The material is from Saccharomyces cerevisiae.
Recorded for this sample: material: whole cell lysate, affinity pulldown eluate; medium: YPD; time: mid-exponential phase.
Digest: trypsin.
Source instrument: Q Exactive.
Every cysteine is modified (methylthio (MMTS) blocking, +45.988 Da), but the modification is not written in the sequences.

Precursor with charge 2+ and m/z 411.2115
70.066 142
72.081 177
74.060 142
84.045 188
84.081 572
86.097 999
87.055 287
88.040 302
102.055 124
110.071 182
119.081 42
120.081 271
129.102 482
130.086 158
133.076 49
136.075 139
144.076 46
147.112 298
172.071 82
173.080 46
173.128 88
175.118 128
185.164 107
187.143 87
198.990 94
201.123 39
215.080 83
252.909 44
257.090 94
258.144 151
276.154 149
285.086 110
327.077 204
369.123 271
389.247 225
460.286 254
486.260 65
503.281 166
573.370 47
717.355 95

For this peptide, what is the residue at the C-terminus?
K = lysine.

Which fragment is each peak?
ion	m/z
imm. L/I	86.10
imm. K-NH3	84.08
y1-H2O	129.10
y1	147.11
a1	87.06
imm. F	120.08
imm. E-H2O	84.05
y4	503.28
y1-NH3	130.09
y2-H2O	258.14
y2	276.15
imm. E	102.06
b2	172.07
a2	144.08

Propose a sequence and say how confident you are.
  NGFNIEK | very strong